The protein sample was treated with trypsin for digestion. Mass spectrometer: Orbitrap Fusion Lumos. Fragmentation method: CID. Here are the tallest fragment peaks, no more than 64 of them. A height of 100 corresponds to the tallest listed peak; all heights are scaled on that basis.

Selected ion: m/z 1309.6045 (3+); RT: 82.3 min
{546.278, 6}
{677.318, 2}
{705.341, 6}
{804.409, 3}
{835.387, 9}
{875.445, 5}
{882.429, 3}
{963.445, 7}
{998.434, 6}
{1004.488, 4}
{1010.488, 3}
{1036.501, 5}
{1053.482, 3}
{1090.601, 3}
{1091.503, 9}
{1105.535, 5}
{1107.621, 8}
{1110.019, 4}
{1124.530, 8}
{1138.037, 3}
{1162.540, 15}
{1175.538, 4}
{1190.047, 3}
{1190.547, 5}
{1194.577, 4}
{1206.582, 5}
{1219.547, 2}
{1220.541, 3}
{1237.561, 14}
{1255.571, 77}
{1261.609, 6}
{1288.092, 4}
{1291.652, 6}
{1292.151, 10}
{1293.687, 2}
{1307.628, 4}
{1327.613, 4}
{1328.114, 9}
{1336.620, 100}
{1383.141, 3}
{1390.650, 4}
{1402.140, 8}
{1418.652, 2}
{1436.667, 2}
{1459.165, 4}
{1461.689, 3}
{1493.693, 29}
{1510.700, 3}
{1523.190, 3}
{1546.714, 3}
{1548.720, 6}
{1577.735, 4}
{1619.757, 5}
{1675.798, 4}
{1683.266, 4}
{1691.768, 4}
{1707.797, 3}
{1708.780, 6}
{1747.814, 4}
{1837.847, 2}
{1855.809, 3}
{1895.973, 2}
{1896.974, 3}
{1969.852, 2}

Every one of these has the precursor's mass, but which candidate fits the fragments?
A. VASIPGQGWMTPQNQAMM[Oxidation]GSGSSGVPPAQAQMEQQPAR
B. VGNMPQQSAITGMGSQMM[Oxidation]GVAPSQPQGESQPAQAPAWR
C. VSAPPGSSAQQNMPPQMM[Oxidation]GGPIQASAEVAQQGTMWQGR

Final answer: C, VSAPPGSSAQQNMPPQMM[Oxidation]GGPIQASAEVAQQGTMWQGR. Per candidate, the matched b and y ions number 2 for A, 0 for B and 28 for C.

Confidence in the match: 98%
Explained peaks: 1336.620 [y25++]; 1255.571 [b13]; 1162.540 [y10]; 1237.561 [b13-H2O]; 835.387 [y7]; 1328.114 [y25-NH3++]; 1091.503 [y9]; 1402.140 [y26++]; 1124.530 [b12]; 963.445 [y8]; 1261.609 [y11]; 1708.780 [b17]; 1548.720 [y14]; 546.278 [y4]; 1036.501 [y20++]; 1619.757 [y15]; 1327.613 [y25-H2O++]; 1390.650 [y12]; 1288.092 [y24++]; 1747.814 [y16]; 1110.019 [y21++]; 1577.735 [b16]; 1175.538 [y22++]; 1459.165 [y27++]; 1523.190 [y28++]; 1855.809 [b18]; 1010.488 [b11]; 1461.689 [y13]; 882.429 [b10]; 677.318 [y5]; 1969.852 [b20]